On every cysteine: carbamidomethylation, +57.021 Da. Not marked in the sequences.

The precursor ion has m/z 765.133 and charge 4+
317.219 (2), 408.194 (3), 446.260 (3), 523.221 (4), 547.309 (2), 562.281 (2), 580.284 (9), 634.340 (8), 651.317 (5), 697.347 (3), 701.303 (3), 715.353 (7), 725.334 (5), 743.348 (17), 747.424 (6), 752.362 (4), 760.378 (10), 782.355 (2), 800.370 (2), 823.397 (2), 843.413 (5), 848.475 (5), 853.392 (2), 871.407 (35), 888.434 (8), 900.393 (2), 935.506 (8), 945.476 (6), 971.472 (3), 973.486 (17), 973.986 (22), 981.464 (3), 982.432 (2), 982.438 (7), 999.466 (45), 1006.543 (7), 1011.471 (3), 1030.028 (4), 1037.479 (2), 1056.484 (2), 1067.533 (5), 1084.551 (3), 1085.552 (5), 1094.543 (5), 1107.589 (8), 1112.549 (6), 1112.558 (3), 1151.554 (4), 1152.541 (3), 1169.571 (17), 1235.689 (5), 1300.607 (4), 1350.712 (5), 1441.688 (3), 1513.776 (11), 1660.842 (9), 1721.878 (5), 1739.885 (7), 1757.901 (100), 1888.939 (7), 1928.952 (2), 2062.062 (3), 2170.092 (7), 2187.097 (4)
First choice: AVNHGTYQQIGMPFYDKTASTLSTELGK
Chance of being right: 99%
Modifications: none
Monoisotopic mass: 3056.4913 Da
Matched intensity: 85%
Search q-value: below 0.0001
From protein: T9SS C-terminal target domain-containing protein (D1632_04700, A0A3M7LCL1)
Location: 138-165
Protein's organism: Chryseobacterium nematophagum
Annotation:
317.219: y3
408.194: int PFY
446.260: y4
523.221: int PFYD
547.309: y5
580.284: b6
634.340: y6
651.317: int PFYDK
715.353: a7
725.334: b7-18
743.348: b7
747.424: y7
752.362: int PFYDKT
843.413: a8
848.475: y8
853.392: b8-18
871.407: b8
935.506: y9
971.472: a9
973.486: y18^2+
973.986: y18^2+ 13C
982.438: b9-17
999.466: b9
1006.543: y10
1030.028: y19^2+
1084.551: a10
1094.543: b10-18
1107.589: y11
1112.549: b10
1151.554: b11-18
1152.541: b11-17
1169.571: b11
1235.689: y12
1300.607: b12
1350.712: y13
1513.776: y14
1660.842: y15
1739.885: y16-18
1757.901: y16
1888.939: y17
2170.092: y20-17
2187.097: y20

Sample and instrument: The material is from Chryseobacterium nematophagum. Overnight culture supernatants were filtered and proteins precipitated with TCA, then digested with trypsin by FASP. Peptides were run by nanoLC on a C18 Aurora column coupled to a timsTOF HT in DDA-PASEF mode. Sample details: material: culture supernatant (secreted proteins); genotype: wild type; time: overnight culture; extract: TCA precipitation. Proteolysis was carried out with trypsin. MS/MS acquired on timsTOF HT.